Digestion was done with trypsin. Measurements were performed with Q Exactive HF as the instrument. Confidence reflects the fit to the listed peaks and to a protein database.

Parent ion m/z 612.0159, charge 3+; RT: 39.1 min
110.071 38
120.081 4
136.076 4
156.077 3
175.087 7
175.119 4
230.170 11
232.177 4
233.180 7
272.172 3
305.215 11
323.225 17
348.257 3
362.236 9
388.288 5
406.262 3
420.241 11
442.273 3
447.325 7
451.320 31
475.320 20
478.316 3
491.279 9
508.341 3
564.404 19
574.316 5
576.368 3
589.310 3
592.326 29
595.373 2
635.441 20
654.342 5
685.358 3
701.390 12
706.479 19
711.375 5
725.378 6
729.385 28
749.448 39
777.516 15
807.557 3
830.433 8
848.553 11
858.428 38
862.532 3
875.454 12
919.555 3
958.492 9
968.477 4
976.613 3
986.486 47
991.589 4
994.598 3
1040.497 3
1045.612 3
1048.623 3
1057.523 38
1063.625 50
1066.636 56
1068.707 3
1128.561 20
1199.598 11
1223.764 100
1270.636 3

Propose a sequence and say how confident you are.
(+304.21)-N(+0.98)ATHEQAAAALK(+304.21)
How sure: 0.99
Alternative assignments: none found

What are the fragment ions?
* 451.32 = y1 +K(+304.21)
* 564.40 = y2 +L
* 635.44 = y3 +A
* 706.48 = y4 +A
* 777.52 = y5 +A
* 848.55 = y6 +A
* 976.61 = y7 +Q
* 420.24 = b1 +(+304.21)-N(+0.98)
* 491.28 = b2 +A
* 592.33 = b3 +T
* 729.39 = b4 +H
* 858.43 = b5 +E
* 986.49 = b6 +Q
* 1057.52 = b7 +A
* 1128.56 = b8 +A
* 1199.60 = b9 +A
* 1270.64 = b10 +A
* 574.32 = b3-H2O
* 711.38 = b4-H2O
* 968.48 = b6-H2O
* 1040.50 = b7-NH3
* 701.39 = a4
* 830.43 = a5
* 958.49 = a6
* 110.07 = Imm-H
* 305.22 = intact tag

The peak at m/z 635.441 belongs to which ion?
It is y3 at m/z 635.441: the last 3 residues (ALK), charge 1+.

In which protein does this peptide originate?
Disks large homolog 3 (Dlg3, Q62936), residues 460 to 471.

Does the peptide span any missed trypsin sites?
The peptide contains none.

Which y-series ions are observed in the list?
y1, y2, y3, y4, y5, y6 and y7.